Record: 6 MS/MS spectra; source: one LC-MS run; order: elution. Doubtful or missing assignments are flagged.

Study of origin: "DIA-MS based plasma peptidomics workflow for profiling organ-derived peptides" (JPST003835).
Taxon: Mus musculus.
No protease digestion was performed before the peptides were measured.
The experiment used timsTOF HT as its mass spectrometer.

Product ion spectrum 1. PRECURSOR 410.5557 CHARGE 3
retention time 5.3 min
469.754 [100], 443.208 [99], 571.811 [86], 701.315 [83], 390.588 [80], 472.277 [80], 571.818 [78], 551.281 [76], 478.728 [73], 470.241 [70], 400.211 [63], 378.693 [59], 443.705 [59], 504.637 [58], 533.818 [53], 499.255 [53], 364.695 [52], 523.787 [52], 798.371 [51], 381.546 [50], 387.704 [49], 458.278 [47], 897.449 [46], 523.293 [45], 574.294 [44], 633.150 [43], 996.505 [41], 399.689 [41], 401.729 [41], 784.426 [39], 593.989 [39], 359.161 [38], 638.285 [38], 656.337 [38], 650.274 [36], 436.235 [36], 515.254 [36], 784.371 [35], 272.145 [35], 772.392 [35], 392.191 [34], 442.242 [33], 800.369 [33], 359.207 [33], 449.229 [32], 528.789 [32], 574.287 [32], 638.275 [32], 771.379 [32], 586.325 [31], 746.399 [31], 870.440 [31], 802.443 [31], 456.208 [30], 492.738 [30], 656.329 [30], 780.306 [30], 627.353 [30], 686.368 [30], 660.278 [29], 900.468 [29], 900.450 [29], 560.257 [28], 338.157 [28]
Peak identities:
m/z 381.546: y10³⁺
m/z 401.729: y7²⁺
m/z 443.208: b8²⁺
m/z 492.738: b9²⁺
m/z 523.293: y9²⁺
m/z 571.811: y10²⁺
m/z 784.426: y7-H2O
m/z 802.443: y7
Best hit: SPDKDRGEVVK, probable
Mass error: +3.3 ppm

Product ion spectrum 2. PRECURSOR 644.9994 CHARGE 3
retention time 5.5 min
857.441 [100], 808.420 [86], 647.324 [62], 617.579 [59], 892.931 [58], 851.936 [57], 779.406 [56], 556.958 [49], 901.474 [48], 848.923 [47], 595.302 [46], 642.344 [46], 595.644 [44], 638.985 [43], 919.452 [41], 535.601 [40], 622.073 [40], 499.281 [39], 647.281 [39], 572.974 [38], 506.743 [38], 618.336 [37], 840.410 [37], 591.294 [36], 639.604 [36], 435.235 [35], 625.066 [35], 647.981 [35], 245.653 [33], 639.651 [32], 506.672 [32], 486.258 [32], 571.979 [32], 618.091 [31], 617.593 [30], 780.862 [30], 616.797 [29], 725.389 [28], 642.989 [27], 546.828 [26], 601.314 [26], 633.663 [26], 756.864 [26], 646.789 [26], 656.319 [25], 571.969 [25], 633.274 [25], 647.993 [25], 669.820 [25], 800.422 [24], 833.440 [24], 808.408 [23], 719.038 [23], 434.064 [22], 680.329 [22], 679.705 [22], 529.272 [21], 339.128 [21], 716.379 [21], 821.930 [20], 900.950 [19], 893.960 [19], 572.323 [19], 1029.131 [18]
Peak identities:
m/z 435.235: b8-NH3²⁺
m/z 616.797: y12²⁺
m/z 633.274: y6
m/z 638.985: precursor-H2O³⁺
m/z 642.344: b12-NH3²⁺
m/z 779.406: b14²⁺
m/z 848.923: b16-NH3²⁺
m/z 857.441: b16²⁺
m/z 900.950: b17²⁺
m/z 919.452: y9
Best hit: RKTDTVANQGTKQEGVSN, probable
Mass error: +5.3 ppm

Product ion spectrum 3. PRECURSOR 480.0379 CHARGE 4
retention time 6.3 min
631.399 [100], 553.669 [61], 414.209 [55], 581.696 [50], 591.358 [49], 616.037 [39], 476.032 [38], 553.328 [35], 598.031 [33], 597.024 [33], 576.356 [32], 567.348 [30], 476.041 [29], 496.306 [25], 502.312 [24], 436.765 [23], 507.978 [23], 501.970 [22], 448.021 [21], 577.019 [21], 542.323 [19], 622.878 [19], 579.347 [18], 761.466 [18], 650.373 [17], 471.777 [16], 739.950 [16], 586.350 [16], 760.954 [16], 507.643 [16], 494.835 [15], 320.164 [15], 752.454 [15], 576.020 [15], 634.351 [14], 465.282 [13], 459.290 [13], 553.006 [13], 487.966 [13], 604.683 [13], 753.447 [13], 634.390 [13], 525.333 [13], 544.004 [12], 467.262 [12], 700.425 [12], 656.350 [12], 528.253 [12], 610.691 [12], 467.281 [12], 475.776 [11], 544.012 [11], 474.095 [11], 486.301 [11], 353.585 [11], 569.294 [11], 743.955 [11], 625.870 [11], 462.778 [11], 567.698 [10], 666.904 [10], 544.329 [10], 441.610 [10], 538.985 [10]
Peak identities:
m/z 320.164: b6-NH3²⁺
m/z 414.209: b4
m/z 475.776: precursor-NH3⁴⁺
m/z 501.970: y12³⁺
m/z 507.643: b13³⁺
m/z 507.978: b13³⁺ 13C
m/z 528.253: b5
m/z 553.328: y4
m/z 567.348: y9²⁺
m/z 616.037: y15³⁺
m/z 622.878: y10-NH3²⁺
m/z 625.870: b11-NH3²⁺
m/z 631.399: y10²⁺
m/z 634.390: b11²⁺
m/z 650.373: y5
m/z 656.350: b6
m/z 743.955: y12-NH3²⁺
m/z 752.454: y12²⁺
m/z 760.954: b13²⁺
Best hit: AARDNKKTRIIPRHLQ, secure
Mass error: +2.3 ppm

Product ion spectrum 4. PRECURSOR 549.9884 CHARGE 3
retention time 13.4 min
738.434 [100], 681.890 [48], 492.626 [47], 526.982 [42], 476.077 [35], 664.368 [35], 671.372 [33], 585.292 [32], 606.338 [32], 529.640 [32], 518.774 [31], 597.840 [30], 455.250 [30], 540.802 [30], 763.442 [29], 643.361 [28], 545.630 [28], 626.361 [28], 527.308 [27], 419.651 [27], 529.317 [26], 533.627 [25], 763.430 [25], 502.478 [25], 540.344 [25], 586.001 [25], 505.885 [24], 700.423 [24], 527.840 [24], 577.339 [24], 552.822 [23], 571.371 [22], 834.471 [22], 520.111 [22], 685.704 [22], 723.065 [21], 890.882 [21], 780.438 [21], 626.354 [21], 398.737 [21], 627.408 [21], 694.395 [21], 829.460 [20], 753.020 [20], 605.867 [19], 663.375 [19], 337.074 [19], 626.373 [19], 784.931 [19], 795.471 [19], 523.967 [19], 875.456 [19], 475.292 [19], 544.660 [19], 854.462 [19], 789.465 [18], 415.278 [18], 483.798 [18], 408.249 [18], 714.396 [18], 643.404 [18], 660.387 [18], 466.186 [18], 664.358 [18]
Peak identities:
m/z 398.737: b8-H2O²⁺
m/z 483.798: b10-H2O²⁺
m/z 492.626: y14³⁺
m/z 527.308: b11-H2O²⁺
m/z 577.339: y5
m/z 664.368: y6
m/z 681.890: y13²⁺
m/z 738.434: y14²⁺
m/z 763.430: y7
m/z 780.438: y15-NH3²⁺
m/z 834.471: y8
Best hit: ATLNKTGKAVSYLGPK, probable
Mass error: +4.7 ppm

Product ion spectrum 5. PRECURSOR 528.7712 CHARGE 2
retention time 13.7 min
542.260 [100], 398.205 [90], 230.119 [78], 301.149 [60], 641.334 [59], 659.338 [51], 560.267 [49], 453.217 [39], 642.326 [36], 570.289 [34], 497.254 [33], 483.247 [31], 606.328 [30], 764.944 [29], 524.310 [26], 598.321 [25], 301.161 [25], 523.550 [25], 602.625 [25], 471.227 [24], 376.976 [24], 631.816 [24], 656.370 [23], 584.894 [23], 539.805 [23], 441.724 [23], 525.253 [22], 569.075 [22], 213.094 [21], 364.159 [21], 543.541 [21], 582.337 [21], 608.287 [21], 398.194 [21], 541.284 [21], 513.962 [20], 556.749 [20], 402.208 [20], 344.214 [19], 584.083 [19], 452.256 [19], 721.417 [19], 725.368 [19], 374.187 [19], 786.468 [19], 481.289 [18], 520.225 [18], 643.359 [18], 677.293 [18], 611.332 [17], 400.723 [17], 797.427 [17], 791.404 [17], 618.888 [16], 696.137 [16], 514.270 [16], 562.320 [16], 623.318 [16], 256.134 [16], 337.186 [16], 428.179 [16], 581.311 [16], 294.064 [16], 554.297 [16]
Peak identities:
m/z 301.149: b4
m/z 398.205: y4
m/z 471.227: b6-H2O
m/z 542.260: b7-H2O
m/z 560.267: b7
m/z 641.334: b8-H2O
m/z 659.338: b8
Best hit: SAAATSAVPAPN, probable
Mass error: +2.9 ppm

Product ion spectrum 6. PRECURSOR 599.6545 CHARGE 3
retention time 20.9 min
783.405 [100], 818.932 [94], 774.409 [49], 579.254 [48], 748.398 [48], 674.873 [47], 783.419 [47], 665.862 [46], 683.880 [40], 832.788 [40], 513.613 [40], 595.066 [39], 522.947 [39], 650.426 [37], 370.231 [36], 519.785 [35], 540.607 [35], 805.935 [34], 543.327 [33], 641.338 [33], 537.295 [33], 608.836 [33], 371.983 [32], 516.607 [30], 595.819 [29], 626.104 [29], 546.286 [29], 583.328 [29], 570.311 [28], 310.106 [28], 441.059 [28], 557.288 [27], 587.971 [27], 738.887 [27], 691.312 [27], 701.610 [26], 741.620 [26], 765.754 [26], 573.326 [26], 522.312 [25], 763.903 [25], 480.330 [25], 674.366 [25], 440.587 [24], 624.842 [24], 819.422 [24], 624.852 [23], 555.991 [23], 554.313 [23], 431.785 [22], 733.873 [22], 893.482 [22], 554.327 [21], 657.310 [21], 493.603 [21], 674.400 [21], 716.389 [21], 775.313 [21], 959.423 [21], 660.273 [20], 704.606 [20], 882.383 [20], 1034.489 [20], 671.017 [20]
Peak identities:
m/z 431.785: b8²⁺
m/z 595.819: b11-NH3²⁺
m/z 674.366: b13-H2O²⁺
m/z 691.312: y8
m/z 738.887: b14-H2O²⁺
m/z 774.409: b15-H2O²⁺
m/z 783.405: b15²⁺
m/z 818.932: b16²⁺
Best hit: VHKAVLTIDETGTEAAAA, uncertain